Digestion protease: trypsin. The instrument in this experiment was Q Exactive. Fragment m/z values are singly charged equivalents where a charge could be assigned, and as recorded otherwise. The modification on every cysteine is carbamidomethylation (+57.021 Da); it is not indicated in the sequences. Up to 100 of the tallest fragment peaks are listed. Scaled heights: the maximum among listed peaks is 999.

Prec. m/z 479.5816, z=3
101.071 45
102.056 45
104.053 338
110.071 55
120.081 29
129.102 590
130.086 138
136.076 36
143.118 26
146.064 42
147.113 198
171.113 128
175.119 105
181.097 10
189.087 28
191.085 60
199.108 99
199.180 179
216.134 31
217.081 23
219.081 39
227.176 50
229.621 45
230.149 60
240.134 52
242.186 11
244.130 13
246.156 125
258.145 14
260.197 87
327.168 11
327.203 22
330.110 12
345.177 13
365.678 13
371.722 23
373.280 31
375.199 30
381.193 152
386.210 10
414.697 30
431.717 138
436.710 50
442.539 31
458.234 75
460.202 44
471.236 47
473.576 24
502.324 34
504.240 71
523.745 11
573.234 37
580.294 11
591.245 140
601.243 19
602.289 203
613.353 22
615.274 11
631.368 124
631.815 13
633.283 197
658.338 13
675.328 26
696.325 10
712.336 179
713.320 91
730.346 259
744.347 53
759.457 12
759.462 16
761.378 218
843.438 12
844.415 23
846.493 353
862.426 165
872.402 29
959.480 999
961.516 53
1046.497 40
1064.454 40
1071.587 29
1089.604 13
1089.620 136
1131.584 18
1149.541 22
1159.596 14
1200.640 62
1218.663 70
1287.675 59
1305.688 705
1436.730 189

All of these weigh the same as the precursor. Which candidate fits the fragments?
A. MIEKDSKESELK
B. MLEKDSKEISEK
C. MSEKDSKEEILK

Choose C, MSEKDSKEEILK. The matched b and y ions number 3 for A, 2 for B and 14 for C.

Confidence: 99%
Peak annotations: imm. E at 102.06; imm. M at 104.05; y1-H2O at 129.10; y1-NH3 at 130.09; y1 at 147.11; a2 at 191.09; b2 at 219.08; y2-H2O at 242.19; y2 at 260.20; int SEK-H2O at 327.17; b3-H2O at 330.11; int SEK at 345.18; y6-NH3++ at 371.72; y3 at 373.28; int SEKD at 460.20; p-H2O+++ at 473.58; y4 at 502.32; b5-H2O at 573.23; b5 at 591.25; y5-H2O at 613.35; y5 at 631.37; y6 at 759.46; y7 at 846.49; y8 at 961.52; b9 at 1064.45; y9 at 1089.62; y10-H2O at 1200.64; y10 at 1218.66; y11-H2O at 1287.68; y11 at 1305.69; p at 1436.73